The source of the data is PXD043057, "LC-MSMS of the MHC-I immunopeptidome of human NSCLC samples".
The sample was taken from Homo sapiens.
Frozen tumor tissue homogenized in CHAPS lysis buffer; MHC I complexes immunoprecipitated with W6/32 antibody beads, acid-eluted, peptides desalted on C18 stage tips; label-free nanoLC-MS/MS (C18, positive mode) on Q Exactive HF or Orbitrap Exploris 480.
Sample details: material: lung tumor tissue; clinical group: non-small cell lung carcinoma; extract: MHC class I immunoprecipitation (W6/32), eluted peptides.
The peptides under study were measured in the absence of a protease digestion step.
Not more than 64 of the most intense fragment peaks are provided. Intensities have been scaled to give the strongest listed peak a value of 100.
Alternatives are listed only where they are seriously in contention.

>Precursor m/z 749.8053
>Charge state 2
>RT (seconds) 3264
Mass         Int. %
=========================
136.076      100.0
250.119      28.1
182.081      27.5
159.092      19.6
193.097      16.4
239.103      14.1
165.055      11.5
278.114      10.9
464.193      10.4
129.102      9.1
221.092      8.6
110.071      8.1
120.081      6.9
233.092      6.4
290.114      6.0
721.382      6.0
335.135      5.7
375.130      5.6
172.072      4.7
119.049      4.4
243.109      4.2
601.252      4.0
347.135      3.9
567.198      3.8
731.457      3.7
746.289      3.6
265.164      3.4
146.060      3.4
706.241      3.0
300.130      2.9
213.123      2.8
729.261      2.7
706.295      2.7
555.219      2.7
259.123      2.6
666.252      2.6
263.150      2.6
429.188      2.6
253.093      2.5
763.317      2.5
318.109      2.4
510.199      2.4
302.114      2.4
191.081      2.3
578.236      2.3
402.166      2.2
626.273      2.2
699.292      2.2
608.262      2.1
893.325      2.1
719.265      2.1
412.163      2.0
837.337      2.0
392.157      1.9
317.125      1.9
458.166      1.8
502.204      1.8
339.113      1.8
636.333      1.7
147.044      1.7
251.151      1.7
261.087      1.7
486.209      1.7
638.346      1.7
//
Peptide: NYWNQGYGNYGY
How sure: 99%
Mods: none
Error: +0.7 ppm
Bonds covered: 8 of 11
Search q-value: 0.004
Taxon: Homo sapiens
Neutral mass: 1497.596 Da
Annotation: Imm-Y at 136.08; Imm-W at 159.09; internal GN at 172.07; y1 at 182.08; y2-18 at 221.09; y2 at 239.10; internal NQ at 243.11; a2 at 250.12; b2-17 at 261.09; b2 at 278.11; internal NQG at 300.13; internal YGN at 335.14; internal GYGN at 392.16; y3 at 402.17; internal WNQ at 429.19; b3 at 464.19; internal WNQG at 486.21; b4 at 578.24; b5 at 706.30; y6-17 at 719.27; b6-17 at 746.29; b6 at 763.32